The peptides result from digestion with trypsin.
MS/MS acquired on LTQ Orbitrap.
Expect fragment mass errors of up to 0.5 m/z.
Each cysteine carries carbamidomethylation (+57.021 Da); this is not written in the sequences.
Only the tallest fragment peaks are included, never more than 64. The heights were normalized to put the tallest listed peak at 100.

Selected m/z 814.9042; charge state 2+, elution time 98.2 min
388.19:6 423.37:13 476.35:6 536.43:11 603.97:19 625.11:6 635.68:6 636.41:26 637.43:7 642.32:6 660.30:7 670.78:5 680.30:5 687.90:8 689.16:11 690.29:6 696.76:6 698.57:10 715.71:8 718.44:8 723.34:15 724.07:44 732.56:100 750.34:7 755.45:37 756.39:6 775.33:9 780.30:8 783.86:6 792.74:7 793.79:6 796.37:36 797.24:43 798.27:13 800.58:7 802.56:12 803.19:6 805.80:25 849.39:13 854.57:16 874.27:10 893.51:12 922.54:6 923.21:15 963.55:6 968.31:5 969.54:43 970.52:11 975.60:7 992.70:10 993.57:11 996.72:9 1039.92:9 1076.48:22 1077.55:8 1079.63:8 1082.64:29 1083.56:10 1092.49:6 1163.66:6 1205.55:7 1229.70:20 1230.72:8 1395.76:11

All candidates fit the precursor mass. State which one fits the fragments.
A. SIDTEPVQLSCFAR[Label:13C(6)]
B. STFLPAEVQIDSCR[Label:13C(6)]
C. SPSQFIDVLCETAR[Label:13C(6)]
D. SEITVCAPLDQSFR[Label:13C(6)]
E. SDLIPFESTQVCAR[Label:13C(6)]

Answer: C

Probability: 0.99
Annotated peaks:
ion	m/z
y8-H2O++	476.35
b6	660.30
y6	755.45
y6 isotope	756.39
b7	775.33
parent-H2O++	805.80
y7	854.57
y8	969.54
y9	1082.64
y9 isotope	1083.56
y10	1229.70
y10 isotope	1230.72